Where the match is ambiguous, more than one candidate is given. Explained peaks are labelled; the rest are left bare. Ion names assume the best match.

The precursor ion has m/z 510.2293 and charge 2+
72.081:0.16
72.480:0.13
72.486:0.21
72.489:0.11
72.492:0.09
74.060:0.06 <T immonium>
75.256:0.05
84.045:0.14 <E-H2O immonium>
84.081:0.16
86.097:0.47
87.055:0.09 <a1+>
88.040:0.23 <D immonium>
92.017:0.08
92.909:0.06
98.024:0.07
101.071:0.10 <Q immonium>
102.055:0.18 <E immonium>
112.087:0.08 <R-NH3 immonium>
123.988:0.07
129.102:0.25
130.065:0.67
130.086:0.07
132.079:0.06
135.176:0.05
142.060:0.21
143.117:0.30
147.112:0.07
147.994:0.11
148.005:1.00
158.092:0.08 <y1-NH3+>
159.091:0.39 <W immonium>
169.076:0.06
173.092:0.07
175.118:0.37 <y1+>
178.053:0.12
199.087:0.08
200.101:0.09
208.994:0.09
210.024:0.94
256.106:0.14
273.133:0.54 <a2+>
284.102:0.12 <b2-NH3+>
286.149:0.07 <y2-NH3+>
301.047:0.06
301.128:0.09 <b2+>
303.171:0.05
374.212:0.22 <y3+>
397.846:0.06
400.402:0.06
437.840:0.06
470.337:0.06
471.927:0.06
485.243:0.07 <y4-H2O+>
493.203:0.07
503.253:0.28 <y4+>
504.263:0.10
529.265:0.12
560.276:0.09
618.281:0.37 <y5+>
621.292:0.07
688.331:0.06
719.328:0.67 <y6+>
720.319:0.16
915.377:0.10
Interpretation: NWTDEAQR, very strong, 99%
Monoisotopic mass: 1018.4468 Da
Cleavages seen: 5 of 7
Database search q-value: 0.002
Source protein: Phage-related protein (NITMOv2_2030, A0A0K2GCY5)
Organism: Nitrospira moscoviensis
Measured neutral mass: 1018.444 Da
Residues the ladder does not order: N1-W2, A6-Q7

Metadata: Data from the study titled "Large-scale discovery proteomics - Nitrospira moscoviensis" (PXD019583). The sample was prepared from Nitrospira moscoviensis. Soluble proteins: bead/sonication lysis, TCA precipitation, urea, DTT/IAM, trypsin, high pH RP fractionation (8 fractions). Membranes: French press, ultracentrifugation, DDM solubilisation, LysC/trypsin/chymotrypsin digests, Oasis HLB. Nano-LC DDA on Q Exactive Plus, duplicate injections. Experimental condition: run type: fraction series; strain: M-1; genome: NZ_CP011801.1; material: cells; medium: NOB mineral salts medium with nitrite; setting: membrane bioreactor, steady state; extract: soluble protein fraction, high pH reversed-phase fractionated; fraction: high pH fraction 1. Digested with trypsin.